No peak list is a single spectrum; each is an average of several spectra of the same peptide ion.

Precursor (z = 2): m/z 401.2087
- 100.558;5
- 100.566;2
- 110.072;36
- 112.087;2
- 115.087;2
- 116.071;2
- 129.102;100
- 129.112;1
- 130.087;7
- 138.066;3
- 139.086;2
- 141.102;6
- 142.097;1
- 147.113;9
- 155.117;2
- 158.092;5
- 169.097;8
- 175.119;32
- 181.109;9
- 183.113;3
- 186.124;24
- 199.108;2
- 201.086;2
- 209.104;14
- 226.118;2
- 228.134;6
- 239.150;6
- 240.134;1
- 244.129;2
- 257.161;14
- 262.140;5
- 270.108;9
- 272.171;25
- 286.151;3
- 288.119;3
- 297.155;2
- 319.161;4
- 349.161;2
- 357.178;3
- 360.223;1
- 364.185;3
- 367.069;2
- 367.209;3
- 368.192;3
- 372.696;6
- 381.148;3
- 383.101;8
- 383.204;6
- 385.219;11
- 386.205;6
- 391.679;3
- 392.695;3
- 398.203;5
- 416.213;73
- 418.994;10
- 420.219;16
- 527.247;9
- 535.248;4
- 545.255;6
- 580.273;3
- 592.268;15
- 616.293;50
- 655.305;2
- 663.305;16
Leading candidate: GKAEPGDK
Estimated probability: 0.99
PTMs: none
Formula: C33H56N10O13
From protein: PEP-dependent dihydroxyacetone kinase, ADP-binding subunit DhaL (dhaL, P76014)
Location: 121-128
Protein's organism: Escherichia coli
Stretches of unproven order: none
What each peak is:
* 129.10 = y1-H2O
* 130.09 = y1-NH3
* 147.11 = y1
* 169.10 = b2-NH3
* 186.12 = b2
* 239.15 = b3-H2O
* 240.13 = b3-NH3
* 244.13 = y2-H2O
* 257.16 = b3
* 262.14 = y2
* 270.11 = int(PGD)
* 319.16 = y3
* 364.19 = y7-NH3^2
* 368.19 = b4-H2O
* 372.70 = y7^2
* 386.21 = b4
* 392.70 = precursor-NH3^2
* 398.20 = y4-H2O
* 416.21 = y4
* 527.25 = y5-H2O
* 545.26 = y5
* 616.29 = y6
* 655.31 = b7

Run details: The sample material stems from Escherichia coli. The technique used to fragment the peptides was HCD.